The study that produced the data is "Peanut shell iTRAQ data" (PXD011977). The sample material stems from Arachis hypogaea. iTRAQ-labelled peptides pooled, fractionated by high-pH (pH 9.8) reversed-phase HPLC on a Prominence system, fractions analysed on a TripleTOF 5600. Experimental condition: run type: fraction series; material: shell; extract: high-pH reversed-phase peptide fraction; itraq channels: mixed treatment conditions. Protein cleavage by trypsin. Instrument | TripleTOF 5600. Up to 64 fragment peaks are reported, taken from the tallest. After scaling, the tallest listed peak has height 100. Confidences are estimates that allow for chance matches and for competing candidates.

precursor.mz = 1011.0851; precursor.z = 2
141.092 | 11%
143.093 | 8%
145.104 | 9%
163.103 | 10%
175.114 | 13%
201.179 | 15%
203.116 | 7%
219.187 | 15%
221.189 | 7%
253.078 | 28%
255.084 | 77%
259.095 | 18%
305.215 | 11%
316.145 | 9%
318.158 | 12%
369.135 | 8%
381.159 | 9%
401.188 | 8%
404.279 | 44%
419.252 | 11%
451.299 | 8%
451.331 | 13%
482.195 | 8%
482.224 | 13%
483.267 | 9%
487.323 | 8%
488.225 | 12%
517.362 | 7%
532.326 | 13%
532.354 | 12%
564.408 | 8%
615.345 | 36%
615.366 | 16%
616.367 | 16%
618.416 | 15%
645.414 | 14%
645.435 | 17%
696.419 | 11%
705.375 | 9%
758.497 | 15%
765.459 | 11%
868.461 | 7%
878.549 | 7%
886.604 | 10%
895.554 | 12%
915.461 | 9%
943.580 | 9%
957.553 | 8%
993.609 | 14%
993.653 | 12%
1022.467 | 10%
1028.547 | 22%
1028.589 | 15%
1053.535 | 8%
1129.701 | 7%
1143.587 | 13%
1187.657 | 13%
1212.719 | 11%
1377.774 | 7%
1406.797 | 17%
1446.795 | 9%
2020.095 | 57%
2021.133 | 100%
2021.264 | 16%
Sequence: (itraq8)-VTLFLN(deam)LANDPTIER (0.70)
Peak labels:
- 2021.133: prec
- 404.279: b1
- 615.345: y5
- 1028.547: y9
- 1406.797: b10
- 618.416: b3
- 993.609: b6
- 1143.587: y10
- 305.215: tag ion
- 915.461: y8
- 487.323: b2-18
- 878.549: b5